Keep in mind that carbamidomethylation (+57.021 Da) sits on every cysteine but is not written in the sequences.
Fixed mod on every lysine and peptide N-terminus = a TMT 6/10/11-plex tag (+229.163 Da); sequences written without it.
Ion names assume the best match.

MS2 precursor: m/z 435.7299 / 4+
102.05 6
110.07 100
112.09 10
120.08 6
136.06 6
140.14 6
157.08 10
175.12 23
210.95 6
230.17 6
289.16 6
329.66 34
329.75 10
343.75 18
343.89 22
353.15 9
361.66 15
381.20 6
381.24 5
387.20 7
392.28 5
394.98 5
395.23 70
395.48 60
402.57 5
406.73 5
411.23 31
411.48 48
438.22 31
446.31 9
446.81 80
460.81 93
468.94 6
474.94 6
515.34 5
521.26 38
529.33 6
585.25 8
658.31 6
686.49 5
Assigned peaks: 175.12 [y1], 686.49 [b2], 343.75 [b2++], 392.28 [b3++], 460.81 [b4++], 529.33 [b5++], 381.20 [y3-H3PO4], 438.22 [y4-H3PO4], 585.25 [y5-H3PO4], 361.66 [y6-H3PO4++], 411.23 [parent-H3PO4++++], 110.07 [Imm-H], 112.09 [Imm-R-NH3], 230.17 [intact tag], 411.48 [parent-H3PO4++++ isotope]
Peptide call: KVPHHM[Oxidation]GHS[Phospho]R
Reliability: 0.99
Mods: oxidation on M6 and phosphorylation on S9
Precursor mass error: +2.8 ppm
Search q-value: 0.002
Protein: Selenocysteine insertion sequence-binding protein 2-like isoform X1 (secisbp2l, A0AC58HW38)
Taxon: Danio rerio
Residues whose order the peaks leave open: K1-V2, M6-S9

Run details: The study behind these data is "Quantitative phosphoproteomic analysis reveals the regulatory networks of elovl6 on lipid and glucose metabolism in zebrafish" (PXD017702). Sample from Danio rerio. The sample: material: liver; extract: IMAC phosphopeptide enrichment; tmt mix: wild type and elovl6 knockout livers. Digest: trypsin. The measurements used Q Exactive Plus as the mass spectrometer and HCD for fragmentation.